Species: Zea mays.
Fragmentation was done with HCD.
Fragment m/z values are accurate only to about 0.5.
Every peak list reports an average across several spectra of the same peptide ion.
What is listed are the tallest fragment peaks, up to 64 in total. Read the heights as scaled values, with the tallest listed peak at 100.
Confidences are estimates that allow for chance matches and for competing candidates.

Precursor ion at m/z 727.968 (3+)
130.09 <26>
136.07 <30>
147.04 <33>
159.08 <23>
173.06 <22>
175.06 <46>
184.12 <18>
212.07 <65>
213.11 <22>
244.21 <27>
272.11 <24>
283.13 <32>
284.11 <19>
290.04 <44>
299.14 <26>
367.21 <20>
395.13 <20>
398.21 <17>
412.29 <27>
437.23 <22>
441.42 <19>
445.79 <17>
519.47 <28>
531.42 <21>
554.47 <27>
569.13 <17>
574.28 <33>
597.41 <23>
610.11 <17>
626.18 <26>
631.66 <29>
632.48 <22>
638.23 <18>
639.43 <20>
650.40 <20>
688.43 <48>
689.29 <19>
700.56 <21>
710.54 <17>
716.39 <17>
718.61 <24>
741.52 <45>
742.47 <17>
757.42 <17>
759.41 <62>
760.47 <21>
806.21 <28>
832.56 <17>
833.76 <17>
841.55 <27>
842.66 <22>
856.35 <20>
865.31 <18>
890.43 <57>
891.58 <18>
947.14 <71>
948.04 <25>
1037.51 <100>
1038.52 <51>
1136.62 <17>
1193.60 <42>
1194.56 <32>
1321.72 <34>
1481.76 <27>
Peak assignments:
175.06,y1
272.11,b2-H2O or y2-H2O
290.04,y2 or b2
437.23,y3
441.42,y12+++
445.79,y7++
519.47,y8++
569.13,y9++
574.28,y4
597.41,y10++
688.43,y5
689.29,y5 isotope
741.52,y13++
759.41,y6
760.47,y6 isotope
806.21,y14++
832.56,y15-H2O++
841.55,y15++
890.43,y7
891.58,y7 isotope
947.14,y17++ or b17++
1037.51,y8
1038.52,y8 isotope
1136.62,y9
1193.60,y10
1194.56,y10 isotope
1321.72,y12
1481.76,y13
Rank 1: EC[Carbamidomethyl]PNAEC[Carbamidomethyl]GAGVFMANHFDR
Reliability: secure, 99%
Alternatives: none found
Theoretical neutral mass: 2180.8826 Da; Intensity explained: 54%; Bonds covered: 13 of 18; Residues whose order the peaks leave open: E1-N4, G8-A9, F17-D18